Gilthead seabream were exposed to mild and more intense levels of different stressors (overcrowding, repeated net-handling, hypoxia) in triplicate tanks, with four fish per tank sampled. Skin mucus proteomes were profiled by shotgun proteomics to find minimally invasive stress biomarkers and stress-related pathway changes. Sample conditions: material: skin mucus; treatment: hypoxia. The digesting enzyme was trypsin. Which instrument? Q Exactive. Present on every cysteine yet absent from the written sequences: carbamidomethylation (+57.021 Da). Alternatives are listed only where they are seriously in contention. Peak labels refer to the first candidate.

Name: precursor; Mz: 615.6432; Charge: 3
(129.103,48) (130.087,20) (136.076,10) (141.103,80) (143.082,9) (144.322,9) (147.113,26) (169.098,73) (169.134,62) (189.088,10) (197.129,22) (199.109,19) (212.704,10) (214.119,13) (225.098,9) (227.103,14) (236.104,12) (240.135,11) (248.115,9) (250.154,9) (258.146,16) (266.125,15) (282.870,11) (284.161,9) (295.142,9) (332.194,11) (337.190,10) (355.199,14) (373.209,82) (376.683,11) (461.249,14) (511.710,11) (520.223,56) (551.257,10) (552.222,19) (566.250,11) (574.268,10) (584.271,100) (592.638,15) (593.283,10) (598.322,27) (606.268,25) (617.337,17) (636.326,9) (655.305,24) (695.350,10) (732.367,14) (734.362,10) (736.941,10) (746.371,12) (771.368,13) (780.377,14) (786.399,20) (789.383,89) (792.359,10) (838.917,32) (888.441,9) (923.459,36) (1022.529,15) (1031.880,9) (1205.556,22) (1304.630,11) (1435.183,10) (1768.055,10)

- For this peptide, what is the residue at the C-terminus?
  Lysine (K)

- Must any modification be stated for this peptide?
  No, none.

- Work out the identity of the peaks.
    129.103 y1-H2O
  130.087 y1-NH3
  141.103 a2
  147.113 y1
  169.098 b2
  169.134 internal PV-CO
  189.088 internal ST
  197.129 internal PV
  199.109 internal TP
  225.098 internal HS
  227.103 internal PE
  250.154 b3-H2O
  258.146 y2-H2O
  284.161 internal PVS
  337.190 b4-H2O
  355.199 b4
  373.209 y3
  598.322 y5
  780.377 y14-H2O²⁺
  786.399 y7
  789.383 y14²⁺
  838.917 y15²⁺
  923.459 y8
  1022.529 y9

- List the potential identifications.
  APVSTTEHVHSTPQPEK
Chance of being right: 0.99